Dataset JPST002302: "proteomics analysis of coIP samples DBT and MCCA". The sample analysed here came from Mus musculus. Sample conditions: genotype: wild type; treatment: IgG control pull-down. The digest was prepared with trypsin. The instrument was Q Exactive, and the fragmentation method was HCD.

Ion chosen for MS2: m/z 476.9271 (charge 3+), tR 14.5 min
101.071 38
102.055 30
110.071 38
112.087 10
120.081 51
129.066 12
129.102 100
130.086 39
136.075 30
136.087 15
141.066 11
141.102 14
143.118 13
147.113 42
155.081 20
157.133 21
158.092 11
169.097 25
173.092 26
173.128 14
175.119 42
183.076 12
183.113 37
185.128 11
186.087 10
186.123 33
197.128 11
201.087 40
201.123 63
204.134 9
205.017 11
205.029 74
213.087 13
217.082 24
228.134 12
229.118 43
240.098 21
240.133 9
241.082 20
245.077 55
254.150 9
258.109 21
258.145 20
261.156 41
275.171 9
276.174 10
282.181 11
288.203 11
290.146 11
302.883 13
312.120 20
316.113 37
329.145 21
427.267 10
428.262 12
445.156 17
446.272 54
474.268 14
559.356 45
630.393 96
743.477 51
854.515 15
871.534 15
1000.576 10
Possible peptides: {"LDEAEQLALK(+57.02)GGK": 0.45, "LDEAEQIALK(+57.02)GGK": 0.45}
Neutral mass: 1427.759 Da
Labelled peaks for the leading candidate: 147.113: y1; 204.134: y2; 261.156: y3; 446.272: y4; 559.356: y5; 630.393: y6; 743.477: y7; 871.534: y8; 1000.576: y9; 229.118: b2; 129.102: y1-H2O; 130.086: y1-NH3; 186.123: y2-H2O; 428.262: y4-H2O; 854.515: y8-NH3; 201.123: a2; 316.113: internal DEA; 329.145: internal AEQ; 427.267: internal ALK(+57.02)G; 445.156: internal DEAE; 101.071: Q immonium; 102.055: E immonium